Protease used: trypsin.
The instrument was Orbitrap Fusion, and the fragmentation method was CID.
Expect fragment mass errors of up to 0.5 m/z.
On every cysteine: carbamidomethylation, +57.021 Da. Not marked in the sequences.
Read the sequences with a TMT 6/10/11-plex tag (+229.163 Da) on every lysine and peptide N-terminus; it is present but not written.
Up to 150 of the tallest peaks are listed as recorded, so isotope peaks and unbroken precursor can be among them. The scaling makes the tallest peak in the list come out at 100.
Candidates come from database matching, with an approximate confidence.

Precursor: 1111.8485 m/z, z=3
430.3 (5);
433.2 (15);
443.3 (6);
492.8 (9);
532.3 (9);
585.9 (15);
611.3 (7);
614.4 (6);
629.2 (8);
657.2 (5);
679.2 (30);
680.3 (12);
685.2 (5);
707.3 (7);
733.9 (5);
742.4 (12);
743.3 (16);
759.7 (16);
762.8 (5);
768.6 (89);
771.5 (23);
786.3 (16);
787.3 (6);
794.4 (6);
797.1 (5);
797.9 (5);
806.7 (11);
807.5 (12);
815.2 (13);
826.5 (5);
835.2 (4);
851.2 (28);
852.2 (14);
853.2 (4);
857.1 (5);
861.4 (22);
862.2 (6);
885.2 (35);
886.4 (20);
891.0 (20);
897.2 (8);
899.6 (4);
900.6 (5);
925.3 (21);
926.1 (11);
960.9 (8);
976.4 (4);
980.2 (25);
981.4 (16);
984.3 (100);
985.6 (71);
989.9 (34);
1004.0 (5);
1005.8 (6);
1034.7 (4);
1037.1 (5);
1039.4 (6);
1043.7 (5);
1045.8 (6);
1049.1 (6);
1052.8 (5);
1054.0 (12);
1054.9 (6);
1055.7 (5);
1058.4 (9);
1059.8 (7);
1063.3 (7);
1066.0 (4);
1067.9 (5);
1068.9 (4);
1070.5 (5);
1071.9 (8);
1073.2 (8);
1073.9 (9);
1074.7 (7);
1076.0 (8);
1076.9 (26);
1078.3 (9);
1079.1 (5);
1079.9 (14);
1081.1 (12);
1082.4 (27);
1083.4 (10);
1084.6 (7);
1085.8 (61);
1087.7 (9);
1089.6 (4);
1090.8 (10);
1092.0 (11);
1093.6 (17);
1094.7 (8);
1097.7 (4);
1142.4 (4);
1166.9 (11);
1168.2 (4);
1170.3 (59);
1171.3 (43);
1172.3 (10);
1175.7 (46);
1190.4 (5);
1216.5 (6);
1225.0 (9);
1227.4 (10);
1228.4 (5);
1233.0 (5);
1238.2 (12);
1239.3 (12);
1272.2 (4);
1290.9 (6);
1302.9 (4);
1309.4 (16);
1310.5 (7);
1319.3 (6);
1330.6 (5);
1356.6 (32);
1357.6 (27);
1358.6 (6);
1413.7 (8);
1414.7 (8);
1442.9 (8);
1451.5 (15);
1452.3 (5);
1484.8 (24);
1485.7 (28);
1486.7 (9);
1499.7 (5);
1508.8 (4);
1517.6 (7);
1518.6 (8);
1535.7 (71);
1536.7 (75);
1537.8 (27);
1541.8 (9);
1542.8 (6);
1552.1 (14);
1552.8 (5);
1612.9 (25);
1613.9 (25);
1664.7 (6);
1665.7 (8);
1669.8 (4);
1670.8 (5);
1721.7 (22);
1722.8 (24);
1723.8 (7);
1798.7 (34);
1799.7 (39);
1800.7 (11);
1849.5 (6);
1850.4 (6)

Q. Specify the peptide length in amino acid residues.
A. It contains 30 residues.

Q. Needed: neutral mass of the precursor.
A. Take the m/z, subtract 1.00728, multiply what remains by 3, and you get 3332.524 Da.

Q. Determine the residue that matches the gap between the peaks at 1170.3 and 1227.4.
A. The gap comes to 57.1. The residue that fits is glycine (G), residue mass 57.0.

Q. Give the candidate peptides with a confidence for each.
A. AEVQEVVWGEGAGAGEPEAEEEGDFVNSGR (99%)

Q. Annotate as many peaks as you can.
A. 984.3 is b7, 768.6 is y14^2+, 1536.7 is y14 isotope, 1535.7 is y14, 1170.3 is b8, 1175.7 is y23^2+, 1171.3 is b8 isotope, 1799.7 is b16 isotope, 885.2 is b6, 989.9 is y20^2+, 1798.7 is b16, 1356.6 is b10, 679.2 is y6, 851.2 is y8, 1082.4 is y22^2+, 1357.6 is b10 isotope, 980.2 is y9, 1722.8 is y16 isotope, 1484.8 is b12, 1721.7 is y16, 861.4 is y16^2+, 925.3 is y18^2+, 886.4 is b6 isotope, 891.0 is b16-18^2+, 1309.4 is y12, 981.4 is y9 isotope, 786.3 is b5, 1451.5 is b26^2+, 433.2 is y4, 852.2 is y8 isotope, 1552.1 is b28^2+, 1238.2 is y11, 1054.0 is y21^2+, 680.3 is y6 isotope, 1227.4 is b9, 1541.8 is b13, 1225.0 is y24^2+, 532.3 is y5, 960.9 is y19^2+, 897.2 is y17^2+, 1414.7 is b11 isotope, 1413.7 is b11, 1310.5 is y12 isotope, 794.4 is y7, 1664.7 is y15, 1542.8 is b13 isotope, 787.3 is b5 isotope, 1670.8 is b15 isotope, 657.2 is b4, 1228.4 is b9 isotope, 1669.8 is b15

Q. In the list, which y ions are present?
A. y4, y5, y6, y7, y8, y9, y11, y12, y14, y15, y16, y17, y18, y19, y20, y21, y22, y23 and y24.

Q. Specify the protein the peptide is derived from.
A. Solute carrier family 12 member 9 (SLC12A9, Q9BXP2), residues 796 to 825.